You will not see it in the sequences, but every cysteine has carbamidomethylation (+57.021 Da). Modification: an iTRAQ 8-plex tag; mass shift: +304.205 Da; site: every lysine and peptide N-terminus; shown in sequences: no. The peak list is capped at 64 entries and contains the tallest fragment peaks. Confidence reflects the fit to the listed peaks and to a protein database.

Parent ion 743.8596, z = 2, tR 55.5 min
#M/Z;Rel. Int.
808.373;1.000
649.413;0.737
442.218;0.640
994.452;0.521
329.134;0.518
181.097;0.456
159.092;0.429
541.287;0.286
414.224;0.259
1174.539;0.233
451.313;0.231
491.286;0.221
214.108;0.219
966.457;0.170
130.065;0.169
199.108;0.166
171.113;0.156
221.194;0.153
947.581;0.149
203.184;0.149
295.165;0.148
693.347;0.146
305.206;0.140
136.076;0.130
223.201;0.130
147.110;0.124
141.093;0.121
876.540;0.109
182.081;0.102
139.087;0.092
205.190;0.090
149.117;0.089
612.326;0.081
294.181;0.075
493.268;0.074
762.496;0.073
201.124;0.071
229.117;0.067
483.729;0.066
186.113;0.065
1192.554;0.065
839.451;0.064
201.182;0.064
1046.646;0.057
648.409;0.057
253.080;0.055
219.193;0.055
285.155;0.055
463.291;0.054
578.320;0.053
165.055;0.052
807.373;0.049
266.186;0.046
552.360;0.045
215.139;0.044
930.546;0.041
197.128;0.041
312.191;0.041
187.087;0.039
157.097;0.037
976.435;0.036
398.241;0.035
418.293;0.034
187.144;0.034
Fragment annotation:
- b4+, 808.373
- b5+, 994.452
- imm(W), 159.092
- b7-H2O+, 1174.539
- b1+, 491.286
- a5+, 966.457
- y2+, 295.165
- b3+, 693.347
- imm(Y), 136.076
- y1+, 182.081
- int. PTI-H2O, 294.181
- y4+, 493.268
- b7+, 1192.554
- a1+, 463.291
- b2+, 578.320
- int. PTI, 312.191
- b5-H2O+, 976.435
Candidates, best first:
- WSDDWPTIY (near certain)
PTMs: only the fixed ones; Molecular formula: C64[13C]7H95N14[15N]O20; Error: -2.5 ppm; Backbone bonds with an ion: 7 of 8; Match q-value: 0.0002; Protein match: Putative macrophage mannose receptor 1-like (C7M84_018273, A0A423SHW6); Observed mass: 1485.705 Da; Termini: one end was not made by the enzyme; Residues the ladder does not order: P6-T7

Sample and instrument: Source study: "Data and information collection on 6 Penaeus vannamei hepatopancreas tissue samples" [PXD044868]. The sample was obtained from Penaeus vannamei. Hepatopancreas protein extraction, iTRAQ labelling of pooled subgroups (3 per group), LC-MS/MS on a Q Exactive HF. The sample: material: hepatopancreas; treatment: white spot syndrome virus infection; time: 12 h post infection. Proteolytic enzyme: trypsin. The instrument in this experiment was Q Exactive HF.